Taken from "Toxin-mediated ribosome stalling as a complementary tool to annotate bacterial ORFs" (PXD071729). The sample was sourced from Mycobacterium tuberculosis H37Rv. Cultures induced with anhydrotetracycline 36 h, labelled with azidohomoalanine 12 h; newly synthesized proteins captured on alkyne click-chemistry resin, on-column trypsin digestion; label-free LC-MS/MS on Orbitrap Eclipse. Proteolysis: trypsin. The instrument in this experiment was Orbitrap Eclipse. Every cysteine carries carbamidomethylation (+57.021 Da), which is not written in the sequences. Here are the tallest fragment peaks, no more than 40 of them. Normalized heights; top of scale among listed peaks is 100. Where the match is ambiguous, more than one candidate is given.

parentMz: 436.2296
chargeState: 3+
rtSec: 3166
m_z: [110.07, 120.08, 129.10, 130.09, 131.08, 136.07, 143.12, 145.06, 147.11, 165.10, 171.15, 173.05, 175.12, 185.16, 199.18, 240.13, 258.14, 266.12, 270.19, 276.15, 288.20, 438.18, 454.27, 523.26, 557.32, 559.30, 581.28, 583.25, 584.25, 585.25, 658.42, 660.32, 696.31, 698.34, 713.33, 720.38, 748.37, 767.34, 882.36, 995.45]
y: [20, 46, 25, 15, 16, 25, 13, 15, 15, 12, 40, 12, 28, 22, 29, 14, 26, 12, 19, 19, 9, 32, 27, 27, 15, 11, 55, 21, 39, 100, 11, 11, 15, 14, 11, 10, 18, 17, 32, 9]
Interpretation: VVLIDADGPHDR 98%
Modified residues: none
Molecular formula: C56H91N17O19
Theoretical neutral mass: 1305.6677 Da
Precursor mass error: -0.6 ppm
Bonds covered: 6 of 11
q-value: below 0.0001
Source protein: Probable fatty-acid-CoA ligase FadD7 (Fatty-acid-CoA synthetase) (Fatty-acid-CoA synthase) (fadD7, O07169)
Protein's organism: Mycobacterium tuberculosis
Peak assignments: 110.07 Imm-H, 171.15 a2, 175.12 y1, 581.28 y5, 696.31 y6, 767.34 y7, 882.36 y8, 995.45 y9